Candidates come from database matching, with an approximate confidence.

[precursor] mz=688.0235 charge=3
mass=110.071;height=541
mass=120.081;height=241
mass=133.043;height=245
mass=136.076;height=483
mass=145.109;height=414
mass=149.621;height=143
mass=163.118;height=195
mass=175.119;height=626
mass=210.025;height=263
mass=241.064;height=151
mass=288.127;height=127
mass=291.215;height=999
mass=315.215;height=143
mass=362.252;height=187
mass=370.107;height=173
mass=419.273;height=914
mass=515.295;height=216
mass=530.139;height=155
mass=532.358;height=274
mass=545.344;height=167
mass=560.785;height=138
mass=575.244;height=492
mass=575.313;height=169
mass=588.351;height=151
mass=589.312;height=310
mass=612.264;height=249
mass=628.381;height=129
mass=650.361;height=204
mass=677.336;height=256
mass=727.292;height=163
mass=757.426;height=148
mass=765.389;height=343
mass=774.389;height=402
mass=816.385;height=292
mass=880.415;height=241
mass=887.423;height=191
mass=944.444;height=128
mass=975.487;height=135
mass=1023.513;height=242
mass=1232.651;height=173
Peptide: [+144.1021]-LQELEANPPSDVYLSSR (confidence 0.90)
Modifications: an iTRAQ 4-plex tag on the N-terminus
Error: -0.7 ppm
Intensity explained: 28%
From protein: Lysine-specific histone demethylase 1A (Kdm1a, Q6ZQ88)
Species: Mus musculus
Residues the ladder does not order: L1-E3, A6-N7, P9-S16
Assignments:
175.119: y1
1023.513: y9
560.785: y10++
774.389: y14++
515.295: b3
628.381: b4
757.426: b5
765.389: y14-H2O++
136.076: immonium Y
145.109: intact tag

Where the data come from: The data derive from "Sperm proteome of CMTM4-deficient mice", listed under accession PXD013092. The sample was taken from Mus musculus. Conditions of this sample: material: sperm; itraq mix: Cmtm4 knockout and wild type. Digested with trypsin. Data acquired on Q Exactive.